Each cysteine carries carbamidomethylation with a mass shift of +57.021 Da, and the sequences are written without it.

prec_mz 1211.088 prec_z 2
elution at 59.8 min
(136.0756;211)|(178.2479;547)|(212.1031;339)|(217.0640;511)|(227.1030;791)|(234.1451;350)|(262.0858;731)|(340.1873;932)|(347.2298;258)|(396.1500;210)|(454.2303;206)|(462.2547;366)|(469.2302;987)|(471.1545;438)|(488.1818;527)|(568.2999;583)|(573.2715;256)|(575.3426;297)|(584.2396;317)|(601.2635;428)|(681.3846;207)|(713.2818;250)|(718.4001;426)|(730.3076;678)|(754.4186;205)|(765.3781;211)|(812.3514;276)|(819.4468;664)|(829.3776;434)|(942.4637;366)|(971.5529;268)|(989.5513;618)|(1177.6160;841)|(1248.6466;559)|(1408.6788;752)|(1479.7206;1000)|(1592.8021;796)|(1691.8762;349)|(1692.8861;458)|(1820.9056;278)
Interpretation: M[Oxidation]NPELEVLACAGMGLTE[Methyl]LDLSK - fairly high
Calculated mass: 2420.1637 Da | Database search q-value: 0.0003 | Observed mass: 2420.161 Da
Fragment matches: {"internal NP": 212.1031, "internal PE": 227.1030, "y2": 234.1451, "b2": 262.0858, "internal PEL": 340.1873, "y3": 347.2298, "internal NPEL": 454.2303, "y4": 462.2547, "internal PELE": 469.2302, "b4-17": 471.1545, "b4": 488.1818, "internal PELEV": 568.2999, "a5": 573.2715, "y5": 575.3426, "b5-17": 584.2396, "b5": 601.2635, "internal PELEVL": 681.3846, "b6-17": 713.2818, "y6": 718.4001, "b6": 730.3076, "b7-64": 765.3781, "b7-17": 812.3514, "y7": 819.4468, "b7": 829.3776, "b8": 942.4637, "y9": 989.5513, "y11": 1177.6160, "y12": 1248.6466, "y13": 1408.6788, "y14": 1479.7206, "y15": 1592.8021, "y16": 1691.8762, "y16 isotope": 1692.8861, "y17": 1820.9056}

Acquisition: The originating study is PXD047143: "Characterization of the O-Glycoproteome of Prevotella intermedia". Species of origin: Prevotella intermedia ATCC 25611 = DSM 20706. The enzyme used for digestion was trypsin. MS instrument: Orbitrap Fusion Lumos.